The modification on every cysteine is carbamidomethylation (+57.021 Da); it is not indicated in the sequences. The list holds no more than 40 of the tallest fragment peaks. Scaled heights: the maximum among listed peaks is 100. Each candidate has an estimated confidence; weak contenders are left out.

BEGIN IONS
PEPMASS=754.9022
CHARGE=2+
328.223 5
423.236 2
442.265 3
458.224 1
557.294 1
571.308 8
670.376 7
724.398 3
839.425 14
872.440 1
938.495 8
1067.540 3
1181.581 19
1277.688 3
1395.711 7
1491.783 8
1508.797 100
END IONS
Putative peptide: IK[hydroxyisobutyryl]NEVDSTLTFR [fairly confident]
Mods: hydroxyisobutyrylation on K2
Molecular formula: C66H109N17O23
Monoisotopic mass: 1507.7882 Da
Precursor error: +1.1 ppm
Intensity explained: 95%
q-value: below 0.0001
Taxon: Mus musculus
Neutral mass: 1507.790 Da
Order not fixed by the main ion series: T8-L9, T10-R12
Fragment annotation: 328.223 b2 | 423.236 y3 | 442.265 b3 | 458.224 int K[hydroxyisobutyryl]NE | 557.294 int K[hydroxyisobutyryl]NEV | 571.308 b4 | 670.376 b5 | 724.398 y6 | 839.425 y7 | 872.440 b7 | 938.495 y8 | 1067.540 y9 | 1181.581 y10 | 1395.711 y11 | 1508.797 p

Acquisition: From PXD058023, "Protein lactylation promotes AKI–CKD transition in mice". In terms of species, the sample is from Mus musculus. Sample details: material: kidney. Proteins were proteolysed with trypsin. MS used: timsTOF Pro. The peak lists were processed by MaxQuant, which moves fragments of known charge to their 1+ m/z.